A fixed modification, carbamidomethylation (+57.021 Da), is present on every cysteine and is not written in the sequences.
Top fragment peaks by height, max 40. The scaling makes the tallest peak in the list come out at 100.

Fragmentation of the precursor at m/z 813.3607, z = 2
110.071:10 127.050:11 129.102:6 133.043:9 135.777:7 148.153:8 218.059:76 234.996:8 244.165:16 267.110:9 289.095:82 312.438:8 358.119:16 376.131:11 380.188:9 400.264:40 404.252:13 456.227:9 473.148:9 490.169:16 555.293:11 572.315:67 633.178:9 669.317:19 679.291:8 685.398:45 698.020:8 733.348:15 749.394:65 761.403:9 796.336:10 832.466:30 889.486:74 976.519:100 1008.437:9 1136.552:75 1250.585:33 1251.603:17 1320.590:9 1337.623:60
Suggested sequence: CGASNCSGFLGDRPK
Confidence: 99%
Modified residues: only the fixed ones
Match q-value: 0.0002
Neutral mass: 1624.707 Da
Residues the ladder does not order: G11-D12, P14-K15
Fragment annotation: 244.165 [y(2)]; 400.264 [y(3)]; 572.315 [y(5)]; 685.398 [y(6)]; 832.466 [y(7)]; 889.486 [y(8)]; 976.519 [y(9)]; 1136.552 [y(10)]; 1250.585 [y(11)]; 1337.623 [y(12)]; 669.317 [y(12)²⁺]; 733.348 [y(14)²⁺]; 218.059 [b(2)]; 289.095 [b(3)]; 376.131 [b(4)]; 490.169 [b(5)]; 129.102 [y(1)-H2O]; 555.293 [y(5)-NH3]; 1320.590 [y(12)-NH3]; 358.119 [b(4)-H2O]; 473.148 [b(5)-NH3]; 633.178 [b(6)-NH3]; 133.043 [a(1)]

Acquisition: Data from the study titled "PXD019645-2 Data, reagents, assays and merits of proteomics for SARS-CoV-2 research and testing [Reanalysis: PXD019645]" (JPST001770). The protease used was trypsin. Data acquired on Orbitrap Fusion Lumos.